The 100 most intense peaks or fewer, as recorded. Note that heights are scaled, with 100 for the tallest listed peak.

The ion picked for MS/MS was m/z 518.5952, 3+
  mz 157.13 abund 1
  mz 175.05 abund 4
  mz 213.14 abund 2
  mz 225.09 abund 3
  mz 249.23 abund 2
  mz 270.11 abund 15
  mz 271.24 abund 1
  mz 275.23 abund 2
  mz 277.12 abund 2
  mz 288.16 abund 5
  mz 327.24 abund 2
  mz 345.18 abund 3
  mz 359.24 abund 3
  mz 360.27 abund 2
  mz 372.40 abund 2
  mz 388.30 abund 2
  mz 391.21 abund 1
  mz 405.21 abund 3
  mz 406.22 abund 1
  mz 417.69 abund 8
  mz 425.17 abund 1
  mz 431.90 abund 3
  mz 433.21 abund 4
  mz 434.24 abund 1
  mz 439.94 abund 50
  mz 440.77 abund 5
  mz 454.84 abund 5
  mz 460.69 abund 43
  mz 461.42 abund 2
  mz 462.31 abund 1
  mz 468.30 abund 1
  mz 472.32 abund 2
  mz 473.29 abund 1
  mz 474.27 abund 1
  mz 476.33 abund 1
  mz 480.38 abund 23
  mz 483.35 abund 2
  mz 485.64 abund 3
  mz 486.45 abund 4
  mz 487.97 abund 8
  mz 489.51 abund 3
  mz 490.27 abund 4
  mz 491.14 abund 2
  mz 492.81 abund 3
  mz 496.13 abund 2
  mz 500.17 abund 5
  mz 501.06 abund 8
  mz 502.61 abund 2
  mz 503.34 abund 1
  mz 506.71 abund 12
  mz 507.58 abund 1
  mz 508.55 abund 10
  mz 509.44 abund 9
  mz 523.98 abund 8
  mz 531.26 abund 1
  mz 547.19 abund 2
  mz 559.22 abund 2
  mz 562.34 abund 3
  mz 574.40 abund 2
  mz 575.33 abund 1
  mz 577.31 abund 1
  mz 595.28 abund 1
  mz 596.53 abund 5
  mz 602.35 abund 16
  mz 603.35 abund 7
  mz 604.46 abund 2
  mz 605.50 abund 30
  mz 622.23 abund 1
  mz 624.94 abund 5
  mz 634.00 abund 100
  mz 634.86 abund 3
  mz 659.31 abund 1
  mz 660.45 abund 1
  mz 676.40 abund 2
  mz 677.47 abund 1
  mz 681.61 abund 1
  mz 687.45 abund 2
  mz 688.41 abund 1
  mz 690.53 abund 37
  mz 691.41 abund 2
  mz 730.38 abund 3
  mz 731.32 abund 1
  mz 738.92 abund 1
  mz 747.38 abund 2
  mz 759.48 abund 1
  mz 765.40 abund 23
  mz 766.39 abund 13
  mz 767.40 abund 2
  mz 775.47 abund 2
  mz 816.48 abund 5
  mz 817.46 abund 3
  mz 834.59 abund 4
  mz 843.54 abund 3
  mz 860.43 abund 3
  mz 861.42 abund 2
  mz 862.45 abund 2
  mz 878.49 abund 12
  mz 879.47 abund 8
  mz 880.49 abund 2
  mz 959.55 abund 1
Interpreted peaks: y12++ 634.00, y13+++ 460.69, y13++ 690.53, y11++ 605.50, y9++ 480.38, b3-H2O 270.11, y10++ 523.98, b3 288.16, b2 175.05, b5-H2O 490.27, b4 345.18, y8++ 431.90, y5 562.34, b4-H2O 327.24, y8 862.45
Leading candidate: SSLGYSPSNVHVIGH
How sure: 95%
Alternatives: SSLGYSPSVNHVIGH - 5%
PTMs: none
Calculated monoisotopic mass: 1552.7634 Da
Error: +0.2 ppm
Share of listed intensity explained: 46%
Cleavages seen: 7 of 14
Order taken from the database: S8-V10, H11-H15

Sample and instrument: Proteins were digested with trypsin. MS/MS on LTQ Orbitrap Velos, fragmentation by CID. The fragment scans are low resolution (about ±0.5 m/z).